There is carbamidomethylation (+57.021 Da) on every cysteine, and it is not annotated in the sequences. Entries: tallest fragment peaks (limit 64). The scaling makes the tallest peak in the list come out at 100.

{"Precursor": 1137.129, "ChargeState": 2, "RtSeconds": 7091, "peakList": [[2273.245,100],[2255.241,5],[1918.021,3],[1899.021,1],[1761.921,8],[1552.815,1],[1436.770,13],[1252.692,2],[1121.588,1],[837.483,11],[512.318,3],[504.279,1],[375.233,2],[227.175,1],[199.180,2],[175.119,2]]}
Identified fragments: y1 +R (175.12); y3 +IS (375.23); y4 +E (504.28); y12 (1436.77); y15 +PLD (1761.92); y16 +R (1918.02); b2 +LL (227.18); b4 +ER (512.32); b7 +PLD (837.48); b11 (1252.69); b16 (1899.02); b10-H2O (1121.59); a2 (199.18); precursor (2273.25)
Rank 1: LLERPLDSQSIYQLIEISR
ID confidence: 90%
Also possible: none
Molecular formula: C101H169N27O32; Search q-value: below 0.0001; Taxon: Rattus norvegicus; Measured neutral mass: 2272.243 Da; Residues the ladder does not order: P5-D7, S8-I11, Y12-I15, I17-S18

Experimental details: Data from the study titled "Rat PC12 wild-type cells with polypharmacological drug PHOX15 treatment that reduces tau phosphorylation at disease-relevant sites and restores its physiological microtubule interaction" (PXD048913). This one is from Rattus norvegicus. The digesting enzyme was trypsin. Acquisition was done on Q Exactive.